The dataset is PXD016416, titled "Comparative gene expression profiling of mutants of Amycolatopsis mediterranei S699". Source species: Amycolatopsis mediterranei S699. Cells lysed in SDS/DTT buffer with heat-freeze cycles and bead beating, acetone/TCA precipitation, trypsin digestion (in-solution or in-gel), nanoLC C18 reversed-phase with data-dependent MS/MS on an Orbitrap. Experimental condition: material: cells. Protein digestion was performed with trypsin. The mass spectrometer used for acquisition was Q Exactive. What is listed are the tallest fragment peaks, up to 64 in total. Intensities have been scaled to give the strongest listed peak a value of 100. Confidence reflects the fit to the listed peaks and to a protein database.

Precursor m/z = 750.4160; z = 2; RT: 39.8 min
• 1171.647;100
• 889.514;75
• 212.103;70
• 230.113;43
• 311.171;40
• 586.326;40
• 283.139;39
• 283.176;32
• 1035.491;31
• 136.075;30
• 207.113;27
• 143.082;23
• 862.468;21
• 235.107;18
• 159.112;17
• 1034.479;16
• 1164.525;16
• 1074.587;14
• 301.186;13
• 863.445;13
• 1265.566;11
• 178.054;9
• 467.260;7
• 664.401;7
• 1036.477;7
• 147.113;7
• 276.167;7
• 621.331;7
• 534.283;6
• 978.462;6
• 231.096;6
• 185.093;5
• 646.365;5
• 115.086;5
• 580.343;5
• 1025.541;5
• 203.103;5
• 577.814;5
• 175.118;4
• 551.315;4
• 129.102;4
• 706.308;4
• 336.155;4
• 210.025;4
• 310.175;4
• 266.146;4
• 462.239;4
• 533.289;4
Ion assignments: y(10) at 1171.647, y(7) at 889.514, b(3)-H2O at 212.103, b(3) at 230.113, b(4)-H2O at 311.171, y(10)++ at 586.326, internal-PGQ at 283.139, Y immonium at 136.075, b(2) at 143.082, y(9) at 1074.587, internal-QPQL at 467.260, y(5) at 664.401, y(1) at 147.113, internal-PGQPQL at 621.331, a(2) at 115.086, internal-PQLQL at 580.343, y(10)-NH3++ at 577.814, y(4) at 551.315, y(1)-H2O at 129.102, y(2) at 310.175
Likeliest peptide: AASVPGQPQLQLYK
Posterior probability: 0.99
Molecular formula: C68H110N18O20 | Calculated mass: 1498.8144 Da | Share of listed intensity explained: 64% | Bond coverage: 9 of 13 | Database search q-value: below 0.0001 | From protein: Proteasome component (RAM_24920, A0A9R0NZG7) | Location: 130-143 | Taxon: Amycolatopsis mediterranei | Measured neutral mass: 1498.817 Da